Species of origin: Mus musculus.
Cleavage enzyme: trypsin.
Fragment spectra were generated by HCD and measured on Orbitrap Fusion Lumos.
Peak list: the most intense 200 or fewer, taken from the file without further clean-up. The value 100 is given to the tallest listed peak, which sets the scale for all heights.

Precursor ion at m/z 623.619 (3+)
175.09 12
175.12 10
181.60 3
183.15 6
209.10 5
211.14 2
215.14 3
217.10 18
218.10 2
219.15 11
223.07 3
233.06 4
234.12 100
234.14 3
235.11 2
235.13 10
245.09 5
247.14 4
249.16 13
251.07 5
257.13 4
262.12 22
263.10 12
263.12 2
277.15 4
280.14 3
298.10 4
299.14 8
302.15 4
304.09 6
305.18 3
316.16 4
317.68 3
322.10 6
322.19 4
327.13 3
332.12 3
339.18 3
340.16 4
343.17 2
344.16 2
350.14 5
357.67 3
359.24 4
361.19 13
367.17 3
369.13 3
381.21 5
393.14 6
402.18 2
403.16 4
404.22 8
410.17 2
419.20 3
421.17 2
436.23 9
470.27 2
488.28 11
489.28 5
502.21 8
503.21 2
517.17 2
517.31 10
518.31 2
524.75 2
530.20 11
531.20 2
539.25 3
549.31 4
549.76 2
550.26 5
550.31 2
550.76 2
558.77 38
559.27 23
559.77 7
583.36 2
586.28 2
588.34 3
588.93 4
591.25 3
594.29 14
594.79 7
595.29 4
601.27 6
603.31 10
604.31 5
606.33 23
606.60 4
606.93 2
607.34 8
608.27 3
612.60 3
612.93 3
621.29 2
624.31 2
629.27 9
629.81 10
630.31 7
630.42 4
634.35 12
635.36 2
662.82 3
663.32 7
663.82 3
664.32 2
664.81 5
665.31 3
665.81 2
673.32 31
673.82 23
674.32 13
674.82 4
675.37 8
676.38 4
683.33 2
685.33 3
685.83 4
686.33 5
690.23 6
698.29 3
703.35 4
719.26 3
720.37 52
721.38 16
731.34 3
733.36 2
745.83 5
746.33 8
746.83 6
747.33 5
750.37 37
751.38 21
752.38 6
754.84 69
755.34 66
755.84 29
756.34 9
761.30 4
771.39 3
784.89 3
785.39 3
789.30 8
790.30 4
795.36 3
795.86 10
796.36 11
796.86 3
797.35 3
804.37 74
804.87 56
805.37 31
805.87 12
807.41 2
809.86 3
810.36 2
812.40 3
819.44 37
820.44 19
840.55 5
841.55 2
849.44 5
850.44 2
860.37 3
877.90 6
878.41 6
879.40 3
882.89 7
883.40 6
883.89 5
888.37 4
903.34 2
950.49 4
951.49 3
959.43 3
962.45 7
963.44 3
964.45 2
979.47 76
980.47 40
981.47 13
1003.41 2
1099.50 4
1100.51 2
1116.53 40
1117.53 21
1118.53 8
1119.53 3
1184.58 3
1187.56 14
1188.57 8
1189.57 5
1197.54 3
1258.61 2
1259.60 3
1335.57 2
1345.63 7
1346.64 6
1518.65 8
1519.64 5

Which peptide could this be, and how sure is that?
* NFVM(+31.99)SAAHC(+57.02)VNGLNFR (prob. 0.90)

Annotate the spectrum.
| m/z | ion |
|---|---|
| 175.12 | y1 |
| 322.19 | y2 |
| 436.23 | y3 |
| 549.31 | y4 |
| 606.33 | y5 |
| 720.37 | y6 |
| 819.44 | y7 |
| 979.47 | y8 |
| 1116.53 | y9 |
| 558.77 | y9^2+ |
| 1187.56 | y10 |
| 594.29 | y10^2+ |
| 1258.61 | y11 |
| 629.81 | y11^2+ |
| 1345.63 | y12 |
| 673.32 | y12^2+ |
| 754.84 | y13^2+ |
| 804.37 | y14^2+ |
| 877.90 | y15^2+ |
| 262.12 | b2 |
| 361.19 | b3 |
| 419.20 | y3-NH3 |
| 703.35 | y6-NH3 |
| 962.45 | y8-NH3 |
| 1099.50 | y9-NH3 |
| 550.26 | y9-NH3^2+ |
| 621.29 | y11-NH3^2+ |
| 664.81 | y12-NH3^2+ |
| 745.83 | y13-H2O^2+ |
| 746.33 | y13-NH3^2+ |
| 795.36 | y14-H2O^2+ |
| 795.86 | y14-NH3^2+ |
| 245.09 | b2-NH3 |
| 343.17 | b3-H2O |
| 344.16 | b3-NH3 |
| 234.12 | a2 |
| 209.10 | AH internal |
| 219.15 | FV-CO internal |
| 223.07 | M(+31.99)S-CO internal |
| 233.06 | M(+31.99)S-H2O internal |
| 235.11 | VM(+31.99)-CO internal |
| 247.14 | FV internal |
| 251.07 | M(+31.99)S internal |
| 263.10 | VM(+31.99) internal |
| 280.14 | AAH internal |
| 298.10 | HC(+57.02) internal |
| 304.09 | M(+31.99)SA-H2O internal |
| 322.10 | M(+31.99)SA internal |
| 332.12 | VM(+31.99)S-H2O internal |
| 350.14 | VM(+31.99)S internal |
| 367.17 | SAAH internal |
| 369.13 | AHC(+57.02) internal |
| 393.14 | M(+31.99)SAA internal |
| 410.17 | FVM(+31.99) internal |
| 421.17 | VM(+31.99)SA internal |
| 235.13 | a2 M+1 |
| 263.12 | b2 M+1 |
| 550.31 | y4 M+1 |
| 550.76 | y9-NH3^2+ M+1 |
| 559.27 | y9^2+ M+1 |
| 559.77 | y9^2+ M+2 |
| 594.79 | y10^2+ M+1 |
| 595.29 | y10^2+ M+2 |
| 607.34 | y5 M+1 |
| 630.31 | y11^2+ M+1 |
| 665.31 | y12-NH3^2+ M+1 |
| 665.81 | y12-NH3^2+ M+2 |
| 673.82 | y12^2+ M+1 |
| 674.32 | y12^2+ M+2 |
| 674.82 | y12^2+ M+3 |
| 721.38 | y6 M+1 |
| 746.83 | y13-NH3^2+ M+1 |
| 747.33 | y13-NH3^2+ M+2 |
| 755.34 | y13^2+ M+1 |
| 755.84 | y13^2+ M+2 |
| 756.34 | y13^2+ M+3 |
| 796.36 | y14-NH3^2+ M+1 |
| 796.86 | y14-NH3^2+ M+2 |
| 804.87 | y14^2+ M+1 |
| 805.37 | y14^2+ M+2 |
| 805.87 | y14^2+ M+3 |
| 820.44 | y7 M+1 |
| 878.41 | y15^2+ M+1 |
| 980.47 | y8 M+1 |
| 981.47 | y8 M+2 |
| 1100.51 | y9-NH3 M+1 |
| 1117.53 | y9 M+1 |
| 1118.53 | y9 M+2 |
| 1119.53 | y9 M+3 |
| 1188.57 | y10 M+1 |
| 1189.57 | y10 M+2 |
| 1259.60 | y11 M+1 |
| 1346.64 | y12 M+1 |

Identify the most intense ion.
The peak at m/z 234.12 is assigned to a2, which represents the first 2 residues (NF), charge 1+, minus CO.

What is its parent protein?
Neutrophil elastase (Elane, Q3UP87), residues 62 to 77.

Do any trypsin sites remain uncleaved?
None present.